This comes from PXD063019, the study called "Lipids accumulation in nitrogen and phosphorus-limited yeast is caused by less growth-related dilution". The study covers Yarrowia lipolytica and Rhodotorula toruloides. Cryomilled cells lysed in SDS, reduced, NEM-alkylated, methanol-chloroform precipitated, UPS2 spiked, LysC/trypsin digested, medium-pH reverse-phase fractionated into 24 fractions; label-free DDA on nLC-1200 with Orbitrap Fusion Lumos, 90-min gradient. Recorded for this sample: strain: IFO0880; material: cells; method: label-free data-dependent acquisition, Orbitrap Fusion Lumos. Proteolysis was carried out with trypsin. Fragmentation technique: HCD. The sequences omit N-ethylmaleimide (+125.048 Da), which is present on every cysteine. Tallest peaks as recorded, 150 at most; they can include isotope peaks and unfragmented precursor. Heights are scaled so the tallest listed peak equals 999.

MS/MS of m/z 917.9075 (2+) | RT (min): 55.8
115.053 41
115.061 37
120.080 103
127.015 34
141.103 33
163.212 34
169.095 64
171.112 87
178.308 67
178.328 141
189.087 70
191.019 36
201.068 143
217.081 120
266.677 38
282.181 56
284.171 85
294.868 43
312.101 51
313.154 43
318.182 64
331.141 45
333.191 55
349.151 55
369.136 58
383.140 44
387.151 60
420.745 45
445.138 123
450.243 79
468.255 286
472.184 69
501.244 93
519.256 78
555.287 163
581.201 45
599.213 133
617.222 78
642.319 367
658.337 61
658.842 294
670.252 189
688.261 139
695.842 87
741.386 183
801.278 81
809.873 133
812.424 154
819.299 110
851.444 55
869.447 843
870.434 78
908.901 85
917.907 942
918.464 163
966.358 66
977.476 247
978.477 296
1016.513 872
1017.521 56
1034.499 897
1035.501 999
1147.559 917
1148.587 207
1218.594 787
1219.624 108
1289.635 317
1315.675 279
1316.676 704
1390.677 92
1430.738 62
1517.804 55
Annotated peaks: 284.171 y(2)+ | 468.255 y(4)+ | 555.287 y(5)+ | 642.319 y(6)+ | 741.386 y(7)+ | 812.424 y(8)+ | 869.447 y(9)+ | 1016.513 y(10)+ | 1147.559 y(11)+ | 1218.594 y(12)+ | 1289.635 y(13)+ | 1390.677 y(14)+ | 695.842 y(14)++ | 809.873 y(15)++ | 217.081 b(2)+ | 445.138 b(3)+ | 617.222 b(5)+ | 688.261 b(6)+ | 819.299 b(7)+ | 450.243 y(4)-H2O+ | 599.213 b(5)-H2O+ | 670.252 b(6)-H2O+ | 189.087 a(2)+ | 908.901 precursor-H2O++ | 917.907 precursor++ | 472.184 CTAA internal | 120.080 F immonium | 1017.521 y(10)+ iso1
Possible peptides:
* SECTAAMFGAVSSPSHK (near certain)
Mods: only the fixed ones
Elemental formula: C77H119N21O27S2
Calculated monoisotopic mass: 1833.8026 Da
Error: -1.2 ppm
Intensity explained: 55%
Bonds covered: 13 of 16
Measured neutral mass: 1833.800 Da
Stretches of unproven order: S1-E2, P14-S15, H16-K17
Another precursor seems to contribute: AVFSNPAIGPGGAYAGAASR (2+, m/z 917.47): 171.112 b(2)+ | 318.182 b(3)+ | 519.256 b(5)+ | 977.476 y(11)+ | 1034.499 y(12)+ | 1315.675 y(15)+